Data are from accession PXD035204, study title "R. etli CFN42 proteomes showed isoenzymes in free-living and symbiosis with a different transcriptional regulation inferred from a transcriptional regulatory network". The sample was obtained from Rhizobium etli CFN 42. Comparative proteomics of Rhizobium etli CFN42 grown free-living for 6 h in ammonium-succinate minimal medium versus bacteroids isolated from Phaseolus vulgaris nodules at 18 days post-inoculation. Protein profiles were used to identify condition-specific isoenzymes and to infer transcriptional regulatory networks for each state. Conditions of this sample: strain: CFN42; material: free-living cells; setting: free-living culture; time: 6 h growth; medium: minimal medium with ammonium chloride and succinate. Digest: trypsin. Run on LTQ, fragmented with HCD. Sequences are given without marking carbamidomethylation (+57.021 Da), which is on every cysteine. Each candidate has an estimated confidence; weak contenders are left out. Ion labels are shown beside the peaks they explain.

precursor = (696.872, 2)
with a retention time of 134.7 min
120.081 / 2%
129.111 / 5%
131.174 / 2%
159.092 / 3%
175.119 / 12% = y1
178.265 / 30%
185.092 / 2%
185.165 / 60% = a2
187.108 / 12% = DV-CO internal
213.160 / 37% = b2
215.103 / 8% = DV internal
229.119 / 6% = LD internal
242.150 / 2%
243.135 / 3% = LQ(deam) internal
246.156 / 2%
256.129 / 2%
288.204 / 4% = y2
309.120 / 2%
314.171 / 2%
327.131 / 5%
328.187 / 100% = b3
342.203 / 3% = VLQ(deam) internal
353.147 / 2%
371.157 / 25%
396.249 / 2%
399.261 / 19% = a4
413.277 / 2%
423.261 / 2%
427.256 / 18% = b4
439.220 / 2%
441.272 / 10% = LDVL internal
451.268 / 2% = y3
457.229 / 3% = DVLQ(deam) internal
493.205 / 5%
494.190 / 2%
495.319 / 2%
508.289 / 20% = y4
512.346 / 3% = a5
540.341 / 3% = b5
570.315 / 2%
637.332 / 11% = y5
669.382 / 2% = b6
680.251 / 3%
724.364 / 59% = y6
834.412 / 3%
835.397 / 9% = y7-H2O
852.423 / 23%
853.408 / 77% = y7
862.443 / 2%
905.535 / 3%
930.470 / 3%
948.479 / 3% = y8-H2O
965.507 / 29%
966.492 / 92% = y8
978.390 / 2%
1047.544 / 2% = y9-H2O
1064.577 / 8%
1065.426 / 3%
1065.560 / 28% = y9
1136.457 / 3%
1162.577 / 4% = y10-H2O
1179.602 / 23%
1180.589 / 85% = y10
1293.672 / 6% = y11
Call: VLDVLQ(deam)SEGYIR - 99%
Modified residues: deamidation on Q6 | Calculated mass: 1391.7296 Da | Matched intensity: 77% | Bond coverage: 11 of 11 | Protein match: Small ribosomal subunit protein uS8 (rpsH, Q2K9K2) | Measured neutral mass: 1391.729 Da | Stretches of unproven order: none